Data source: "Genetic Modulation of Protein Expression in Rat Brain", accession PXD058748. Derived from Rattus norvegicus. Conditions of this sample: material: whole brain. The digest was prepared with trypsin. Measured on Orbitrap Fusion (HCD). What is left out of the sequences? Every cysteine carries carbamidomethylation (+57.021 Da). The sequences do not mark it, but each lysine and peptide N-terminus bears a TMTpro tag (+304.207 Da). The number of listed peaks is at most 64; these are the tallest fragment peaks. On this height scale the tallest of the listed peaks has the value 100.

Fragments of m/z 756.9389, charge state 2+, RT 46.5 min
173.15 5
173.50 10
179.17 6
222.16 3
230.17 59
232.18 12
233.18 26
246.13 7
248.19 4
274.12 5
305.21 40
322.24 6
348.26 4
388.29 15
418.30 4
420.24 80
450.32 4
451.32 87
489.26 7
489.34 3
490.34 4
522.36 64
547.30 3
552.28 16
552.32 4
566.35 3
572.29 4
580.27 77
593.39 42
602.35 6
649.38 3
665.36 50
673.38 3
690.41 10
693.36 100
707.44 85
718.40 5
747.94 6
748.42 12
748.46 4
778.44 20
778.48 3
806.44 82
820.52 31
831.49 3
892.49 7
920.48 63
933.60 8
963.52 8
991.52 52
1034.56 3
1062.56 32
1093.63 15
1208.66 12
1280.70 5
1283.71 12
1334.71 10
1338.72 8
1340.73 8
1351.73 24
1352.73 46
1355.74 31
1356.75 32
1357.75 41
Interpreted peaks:
y1 +K	451.32
y2 +A	522.36
y3 +A	593.39
y4 +N	707.44
y5 +I	820.52
y6 +L	933.60
y7 +C	1093.63
b1 +D	420.24
b2 +C	580.27
b3 +L	693.36
b4 +I	806.44
b5 +N	920.48
b6 +A	991.52
b7 +A	1062.56
y4-NH3	690.41
a2	552.28
a3	665.36
a4	778.44
a5	892.49
a6	963.52
a7	1034.56
precursor-H2O++	747.94
precursor-NH3++	748.42
int. CL-CO	246.13
int. CL	274.12
whole tag	305.21
Peptide: DCLINAAK
Match confidence: 0.99
Mods: only the fixed ones | Elemental formula: C53[13C]14H115N13[15N]4O19S | Calculated monoisotopic mass: 1511.8627 Da | Explained intensity: 69% | Backbone bonds with an ion: 7 of 7 | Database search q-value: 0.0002 | Order not shown by the fragments: none